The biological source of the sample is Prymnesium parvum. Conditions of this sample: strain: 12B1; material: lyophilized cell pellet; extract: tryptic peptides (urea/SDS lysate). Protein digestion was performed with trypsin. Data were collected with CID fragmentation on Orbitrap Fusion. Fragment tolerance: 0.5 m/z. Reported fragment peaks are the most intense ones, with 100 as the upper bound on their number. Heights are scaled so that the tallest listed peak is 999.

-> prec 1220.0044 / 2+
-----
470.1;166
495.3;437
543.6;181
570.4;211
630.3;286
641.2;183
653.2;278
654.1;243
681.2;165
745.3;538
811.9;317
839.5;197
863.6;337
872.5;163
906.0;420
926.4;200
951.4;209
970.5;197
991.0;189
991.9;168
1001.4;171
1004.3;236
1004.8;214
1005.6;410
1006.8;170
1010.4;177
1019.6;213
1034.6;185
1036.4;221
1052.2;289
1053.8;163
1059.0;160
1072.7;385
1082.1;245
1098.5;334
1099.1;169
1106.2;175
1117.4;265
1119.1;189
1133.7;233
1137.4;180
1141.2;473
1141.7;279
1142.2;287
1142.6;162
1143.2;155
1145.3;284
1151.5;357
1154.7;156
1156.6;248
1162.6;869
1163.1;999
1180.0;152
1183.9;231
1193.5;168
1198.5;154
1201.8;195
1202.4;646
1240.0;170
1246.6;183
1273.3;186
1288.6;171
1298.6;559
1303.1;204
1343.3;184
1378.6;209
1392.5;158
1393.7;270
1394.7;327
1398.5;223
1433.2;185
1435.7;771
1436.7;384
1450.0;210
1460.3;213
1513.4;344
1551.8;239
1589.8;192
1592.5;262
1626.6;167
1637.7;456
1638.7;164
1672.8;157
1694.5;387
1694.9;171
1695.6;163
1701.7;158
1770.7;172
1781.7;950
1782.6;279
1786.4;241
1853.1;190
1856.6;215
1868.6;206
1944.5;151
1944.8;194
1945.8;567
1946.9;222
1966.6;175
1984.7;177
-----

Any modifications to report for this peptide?
No reportable modification.

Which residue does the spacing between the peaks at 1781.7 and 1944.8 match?
Observed difference: 163.1. Matching residue: tyrosine (Y). Residue mass: 163.1.

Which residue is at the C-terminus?
Lysine (K)

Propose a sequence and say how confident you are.
DGANHYSGSDFFSQSGESAGFSGK, 0.99

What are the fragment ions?
495.3	y5+
630.3	a6+
641.2	b6-NH3+
745.3	b7+
839.5	y9+
926.4	y10+
1004.3	b10+
1098.5	y21++
1151.5	b11+
1162.6	y23++
1288.6	y13+
1298.6	b12+
1435.7	y14+
1436.7	y14+ iso1
1637.7	y16+
1638.7	y16+ iso1
1781.7	y18+
1782.6	y18+ iso1
1856.6	b18-NH3+
1944.8	y19+
1984.7	b20-NH3+

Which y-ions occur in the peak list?
y5, y9, y10, y13, y14, y16, y18, y19, y21 and y23.

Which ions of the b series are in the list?
b7, b10, b11 and b12.

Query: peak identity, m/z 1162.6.
The peak at m/z 1162.6 is the ion y23++, which here means the last 23 residues (GANHYSGSDFFSQSGESAGFSGK), charge 2+.

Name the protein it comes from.
protein disulfide-isomerase (AB1Y20_018776, A0AB34JT38), residues 280 to 303.